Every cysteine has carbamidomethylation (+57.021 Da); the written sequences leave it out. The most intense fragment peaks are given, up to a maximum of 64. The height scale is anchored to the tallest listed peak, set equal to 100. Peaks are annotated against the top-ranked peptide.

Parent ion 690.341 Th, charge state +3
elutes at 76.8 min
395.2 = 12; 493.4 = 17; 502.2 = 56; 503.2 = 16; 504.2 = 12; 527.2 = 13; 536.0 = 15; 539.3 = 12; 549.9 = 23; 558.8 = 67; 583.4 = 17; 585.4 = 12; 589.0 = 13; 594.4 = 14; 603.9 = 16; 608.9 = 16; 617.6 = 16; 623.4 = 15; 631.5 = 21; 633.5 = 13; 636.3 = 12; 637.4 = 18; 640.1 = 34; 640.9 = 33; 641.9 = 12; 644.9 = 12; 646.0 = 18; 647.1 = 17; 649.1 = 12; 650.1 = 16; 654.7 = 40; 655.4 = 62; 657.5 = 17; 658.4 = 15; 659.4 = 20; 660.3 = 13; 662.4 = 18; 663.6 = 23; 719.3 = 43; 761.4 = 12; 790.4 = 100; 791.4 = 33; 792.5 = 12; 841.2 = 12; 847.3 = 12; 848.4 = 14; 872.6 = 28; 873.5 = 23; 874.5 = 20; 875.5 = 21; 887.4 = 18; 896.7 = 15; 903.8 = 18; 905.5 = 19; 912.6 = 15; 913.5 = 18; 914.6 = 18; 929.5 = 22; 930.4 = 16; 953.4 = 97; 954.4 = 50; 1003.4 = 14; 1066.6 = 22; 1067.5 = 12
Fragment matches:
* 502.2 = b9++
* 558.8 = b10++ or b14+++
* 640.1 = b11++
* 654.7 = y11++
* 719.3 = y6+
* 761.4 = b7+
* 790.4 = y7+
* 791.4 = y7+ M+1
* 841.2 = y15++
* 875.5 = b8+
* 929.5 = b16++
* 953.4 = y8+
* 954.4 = y8+ M+1
* 1003.4 = b9+
* 1066.6 = y9+
* 1067.5 = y9+ M+1
Sequence: K(+8)DHADVSNQLYACYAIGK(+8), probability 99%
Chemical formula: C77[13C]12H137N21[15N]4O29S
Calculated mass: 2068.0019 Da
Stretches of unproven order: K1-H3, A4-S7, C13-I16, G17-K18

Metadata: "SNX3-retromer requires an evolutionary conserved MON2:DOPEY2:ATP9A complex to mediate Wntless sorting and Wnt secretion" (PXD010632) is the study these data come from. The sample under study is from Homo sapiens. Recorded for this sample: strain: RPE-1; material: cell lysate; extract: GFP nanotrap immunoprecipitation; silac channels: GFP (light), GFP-SNX3 (medium), GFP-SNX12 (heavy). Enzyme used for proteolysis: trypsin. Acquired on LTQ Orbitrap Velos with CID. The fragment scans are low resolution (about ±0.5 m/z).